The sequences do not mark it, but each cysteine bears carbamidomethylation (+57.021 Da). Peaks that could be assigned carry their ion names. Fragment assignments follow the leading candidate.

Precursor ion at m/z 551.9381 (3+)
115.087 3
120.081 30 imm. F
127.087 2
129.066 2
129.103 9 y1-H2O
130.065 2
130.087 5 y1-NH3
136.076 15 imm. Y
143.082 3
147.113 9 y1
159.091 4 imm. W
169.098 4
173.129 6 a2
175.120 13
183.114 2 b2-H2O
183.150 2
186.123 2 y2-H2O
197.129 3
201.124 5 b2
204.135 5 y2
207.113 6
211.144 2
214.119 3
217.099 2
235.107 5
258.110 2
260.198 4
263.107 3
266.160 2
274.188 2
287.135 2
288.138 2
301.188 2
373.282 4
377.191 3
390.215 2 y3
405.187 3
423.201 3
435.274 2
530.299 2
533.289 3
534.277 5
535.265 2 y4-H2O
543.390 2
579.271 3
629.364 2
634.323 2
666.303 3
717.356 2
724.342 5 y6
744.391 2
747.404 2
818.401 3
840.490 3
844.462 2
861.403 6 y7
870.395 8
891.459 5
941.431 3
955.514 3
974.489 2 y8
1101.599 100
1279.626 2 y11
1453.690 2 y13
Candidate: LSSSGTFLHGNYWGK
Posterior probability: 0.99
PTMs: none
Molecular formula: C76H108N20O22
Theoretical neutral mass: 1652.7947 Da
Precursor mass error: -1.3 ppm
Bonds covered: 8 of 14
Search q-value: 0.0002
Source protein: L,D-transpeptidase LppS (lppS5, A0ABY3YZW5)
Species: Streptomyces rimosus
Order not fixed by the main ion series: L1-S2, G5-F7, G10-Y12

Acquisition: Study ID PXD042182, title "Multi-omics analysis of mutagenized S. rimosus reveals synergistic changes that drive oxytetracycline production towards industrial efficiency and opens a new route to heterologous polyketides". Sample: Streptomyces rimosus subsp. rimosus. Recorded for this sample: material: cells. Protein digestion was performed with trypsin. Analysis was carried out on Q Exactive HF. Fragment peaks have been charge-reduced to 1+ wherever their charge could be determined.